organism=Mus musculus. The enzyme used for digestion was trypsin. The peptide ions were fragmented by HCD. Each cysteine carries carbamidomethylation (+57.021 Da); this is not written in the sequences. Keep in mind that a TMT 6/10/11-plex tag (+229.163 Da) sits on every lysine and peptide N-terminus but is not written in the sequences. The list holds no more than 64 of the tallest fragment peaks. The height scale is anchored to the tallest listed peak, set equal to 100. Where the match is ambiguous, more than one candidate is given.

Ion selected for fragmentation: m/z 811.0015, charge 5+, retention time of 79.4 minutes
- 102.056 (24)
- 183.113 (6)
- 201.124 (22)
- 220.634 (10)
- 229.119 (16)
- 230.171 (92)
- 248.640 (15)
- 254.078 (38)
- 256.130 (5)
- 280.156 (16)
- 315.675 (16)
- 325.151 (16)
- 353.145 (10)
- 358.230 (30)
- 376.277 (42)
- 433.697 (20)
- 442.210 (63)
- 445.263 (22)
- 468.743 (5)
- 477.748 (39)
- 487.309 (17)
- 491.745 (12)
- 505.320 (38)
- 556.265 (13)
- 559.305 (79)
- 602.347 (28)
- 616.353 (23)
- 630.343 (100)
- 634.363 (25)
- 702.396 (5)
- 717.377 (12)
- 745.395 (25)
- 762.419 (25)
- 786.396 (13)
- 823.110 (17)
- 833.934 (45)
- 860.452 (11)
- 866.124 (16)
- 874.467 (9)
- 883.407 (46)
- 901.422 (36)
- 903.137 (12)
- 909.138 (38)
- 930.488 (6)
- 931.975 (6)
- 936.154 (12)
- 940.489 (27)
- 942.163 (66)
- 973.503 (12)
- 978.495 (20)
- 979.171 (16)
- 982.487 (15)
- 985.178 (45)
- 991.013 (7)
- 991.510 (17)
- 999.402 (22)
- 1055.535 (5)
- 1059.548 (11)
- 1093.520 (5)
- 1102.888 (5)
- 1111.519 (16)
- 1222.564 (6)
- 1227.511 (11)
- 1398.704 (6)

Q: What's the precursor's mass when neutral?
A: The calculation (m/z − 1.00728) × 5 returns 4049.971 Da.

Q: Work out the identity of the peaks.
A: 102.06 = E immonium | 201.12 = int(VE-28) | 229.12 = int(VE) | 230.17 = whole tag | 358.23 = b1 | 376.28 = y1 | 445.26 = b2 | 487.31 = y2-18 | 505.32 = y2 | 559.31 = b3 | 602.35 = a4 | 616.35 = y3-18 | 630.34 = b4 | 634.36 = y3 | 702.40 = int(KETN) | 717.38 = b5 | 745.40 = y4-17 | 762.42 = y4 | 786.40 = b6-98 | 823.11 = y15^3 | 833.93 = y10^2 | 866.12 = y16^3 | 874.47 = y11-18^2 | 901.42 = b7-98 | 909.14 = y17^3 | 931.98 = y12-17^2 | 940.49 = y12^2 | 942.16 = y18^3 | 978.50 = y6 | 985.18 = y19^3 | 991.01 = y13^2 | 999.40 = b7 | 1055.54 = y14^2 | 1093.52 = y7 | 1222.56 = y8 | 1227.51 = b9

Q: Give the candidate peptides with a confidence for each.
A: QSNASS(ph)DVEVEEKETNVSKEDTDQEEK
P(correct): 85%
Not ruled out: QSNAS(ph)SDVEVEEKETNVSKEDTDQEEK [10%]
Too few site-determining ions to place the modification firmly.

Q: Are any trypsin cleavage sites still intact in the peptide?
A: The chain stayed uncut after K13 and K19, which makes 2.

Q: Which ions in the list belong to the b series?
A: b1, b2, b3, b4, b5, b7 and b9.

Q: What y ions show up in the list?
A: y1, y2, y3, y4, y6, y7, y8, y10, y12, y13, y14, y15, y16, y17, y18 and y19.